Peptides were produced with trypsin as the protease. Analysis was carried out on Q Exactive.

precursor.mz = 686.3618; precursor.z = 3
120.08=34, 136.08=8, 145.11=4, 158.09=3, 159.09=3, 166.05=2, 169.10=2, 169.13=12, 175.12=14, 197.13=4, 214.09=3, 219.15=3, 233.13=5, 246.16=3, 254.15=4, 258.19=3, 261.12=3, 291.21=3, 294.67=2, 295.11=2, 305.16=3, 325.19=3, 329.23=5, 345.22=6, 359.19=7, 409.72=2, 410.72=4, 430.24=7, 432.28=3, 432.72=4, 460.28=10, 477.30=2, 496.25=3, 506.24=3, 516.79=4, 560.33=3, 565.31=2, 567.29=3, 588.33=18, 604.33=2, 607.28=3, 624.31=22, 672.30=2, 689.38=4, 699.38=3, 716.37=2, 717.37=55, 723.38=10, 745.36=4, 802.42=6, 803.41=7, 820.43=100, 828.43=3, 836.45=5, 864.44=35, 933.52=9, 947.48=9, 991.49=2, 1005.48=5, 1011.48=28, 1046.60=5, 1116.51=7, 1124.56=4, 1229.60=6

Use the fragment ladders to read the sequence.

The precursor's neutral mass is 2056.064 Da, given m/z 686.3618 and charge 3+.

y ions, from the C-terminus, starting at water plus a proton (19.018):
y1 175.12: +156.10 = R
y ion 496.25: +321.13 = an open gap
y ion 567.29: +71.04 = A
y ion 624.31: +57.02 = G
y ion 723.38: +99.07 = V
y ion 820.43: +97.05 = P
y ion 933.52: +113.09 = L/I
y ion 1046.60: +113.08 = L/I
Interval from the last y ion to the full peptide (MH+): 1010.47 = an open gap

The b ions, taken from the N-terminus, build up from a proton (1.007):
b1 258.19: +257.18 = L/I with the terminal +144.10
b2 329.23: +71.04 = A
b3 460.28: +131.05 = M
b4 588.33: +128.05 = Q
b5 717.37: +129.04 = E
b6 864.44: +147.07 = F
b7 1011.48: +147.04 = M(+15.99)
b8 1124.56: +113.08 = L/I

So far the sequence reads (itraq4)-LAMQEFM(ox)LLPVGA[321.13]R, with masses in place of the unread parts. Leu and Ile weigh the same, so both are written L.

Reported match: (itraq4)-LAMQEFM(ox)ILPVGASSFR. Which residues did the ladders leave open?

Gap 321.13 -> SSF (321.132)
Peptide mass: 2056.061 Da (calculated).

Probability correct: 0.99
Peak identities:
120.08  F immonium
145.11  intact tag
158.09  y(1)-NH3
169.13  internal-PV-CO
175.12  y(1)
197.13  internal-PV
254.15  internal-PVG
258.19  b(1)
295.11  internal-FM(ox)
305.16  y(2)-NH3
325.19  internal-PVGA
329.23  b(2)
410.72  y(8)^2+
432.28  a(3)
460.28  b(3)
496.25  y(4)
560.33  a(4)
567.29  y(5)
588.33  b(4)
607.28  y(6)-NH3
624.31  y(6)
689.38  a(5)
717.37  b(5)
723.38  y(7)
802.42  y(8)-H2O
803.41  y(8)-NH3
820.43  y(8)
836.45  a(6)
864.44  b(6)
933.52  y(9)
947.48  b(7)-CH4SO
1011.48  b(7)
1046.60  y(10)
1124.56  b(8)